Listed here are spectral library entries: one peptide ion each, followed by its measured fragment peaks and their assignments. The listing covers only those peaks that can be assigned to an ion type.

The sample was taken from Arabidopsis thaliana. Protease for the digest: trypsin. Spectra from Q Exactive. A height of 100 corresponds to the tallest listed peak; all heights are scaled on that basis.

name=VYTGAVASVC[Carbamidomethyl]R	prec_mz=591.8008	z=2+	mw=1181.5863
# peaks
MZ=136.076|INT=100.0 (Imm-Y)
MZ=235.144|INT=54.3 (a2)
MZ=920.460|INT=46.8 (y9)
MZ=819.414|INT=35.8 (y8)
MZ=691.356|INT=23.9 (y6)
MZ=263.139|INT=17.2 (b2)
MZ=175.120|INT=15.5 (y1)
MZ=521.250|INT=14.6 (y4)
MZ=230.114|INT=14.3 (internal-TGA)
MZ=159.077|INT=13.6 (internal-TG)
MZ=318.124|INT=10.9 (y2-NH3)
MZ=762.393|INT=10.4 (y7)
MZ=143.118|INT=6.9 (internal-AV-CO)
MZ=265.118|INT=4.8 (internal-YT)
MZ=434.218|INT=4.4 (y3)
MZ=329.182|INT=4.1 (internal-TGAV)
MZ=237.124|INT=3.1 (internal-YT-CO)
MZ=171.113|INT=2.1 (internal-AV)
MZ=112.087|INT=2.1 (Imm-R-NH3)
MZ=417.191|INT=2.0 (y3-NH3)
MZ=335.150|INT=1.9 (y2)
MZ=393.179|INT=1.8 (internal-YTGA)
MZ=228.134|INT=1.6 (internal-GAV)
Estimated probability: 99%

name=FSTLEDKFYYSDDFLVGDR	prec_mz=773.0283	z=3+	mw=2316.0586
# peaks
MZ=175.119|INT=100.0 (y1)
MZ=1023.478|INT=67.2 (y9)
MZ=706.391|INT=64.4 (y6)
MZ=821.415|INT=57.9 (b7)
MZ=446.237|INT=56.9 (y4)
MZ=1186.537|INT=56.3 (y10)
MZ=559.320|INT=47.3 (y5)
MZ=347.168|INT=42.0 (y3)
MZ=207.113|INT=37.6 (a2)
MZ=1349.605|INT=34.7 (y11)
MZ=244.130|INT=31.6 (internal-DK)
MZ=936.440|INT=29.4 (y8)
MZ=187.144|INT=27.6 (internal-TL-CO)
MZ=1496.677|INT=22.6 (b12)
MZ=235.107|INT=22.5 (b2)
MZ=215.140|INT=22.3 (internal-TL)
MZ=318.147|INT=20.3 (b3-H2O)
MZ=217.099|INT=11.5 (b2-H2O)
MZ=373.174|INT=11.2 (internal-EDK)
MZ=197.129|INT=10.5 (internal-TL-H2O)
MZ=251.103|INT=5.9 (internal-YS)
MZ=261.158|INT=5.3 (internal-FL)
MZ=233.164|INT=5.2 (internal-FL-CO)
Estimated probability: 99%

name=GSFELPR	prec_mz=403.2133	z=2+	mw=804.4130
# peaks
MZ=120.081|INT=100.0 (Imm-F)
MZ=514.297|INT=32.5 (y4)
MZ=385.255|INT=27.9 (y3)
MZ=86.097|INT=27.8 (Imm-L/I)
MZ=175.119|INT=19.3 (y1)
MZ=272.172|INT=19.0 (y2)
MZ=255.145|INT=17.6 (y2-NH3)
MZ=70.066|INT=13.2 (Imm-P)
MZ=117.066|INT=12.3 (a2)
MZ=661.364|INT=10.0 (y5)
MZ=249.123|INT=8.8 (internal-FE-CO)
MZ=496.288|INT=8.5 (y4-H2O)
MZ=277.118|INT=7.6 (internal-FE)
MZ=145.061|INT=6.7 (b2)
MZ=60.045|INT=4.5 (Imm-S)
MZ=274.117|INT=3.6 (b3-H2O)
MZ=84.045|INT=3.3 (Imm-E-H2O)
MZ=102.055|INT=2.9 (Imm-E)
MZ=158.092|INT=2.5 (y1-NH3)
MZ=112.087|INT=1.5 (Imm-R-NH3)
Estimated probability: 99%

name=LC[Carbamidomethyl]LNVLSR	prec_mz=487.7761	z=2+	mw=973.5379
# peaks
MZ=86.097|INT=100.0 (Imm-L/I)
MZ=701.428|INT=28.3 (y6)
MZ=588.346|INT=16.2 (y5)
MZ=246.127|INT=14.8 (a2)
MZ=175.119|INT=14.2 (y1)
MZ=274.121|INT=11.4 (b2)
MZ=861.463|INT=11.2 (y7)
MZ=474.302|INT=5.8 (y4)
MZ=375.234|INT=5.7 (y3)
MZ=228.135|INT=5.6 (internal-LN)
MZ=72.081|INT=4.9 (Imm-V)
MZ=327.202|INT=4.7 (internal-LNV)
MZ=245.127|INT=4.7 (y2-NH3)
MZ=133.043|INT=4.4 (Imm-C(cam))
MZ=262.150|INT=3.1 (y2)
MZ=388.164|INT=2.3 (internal-C[Carbamidomethyl]LN)
MZ=358.207|INT=1.3 (y3-NH3)
Estimated probability: 99%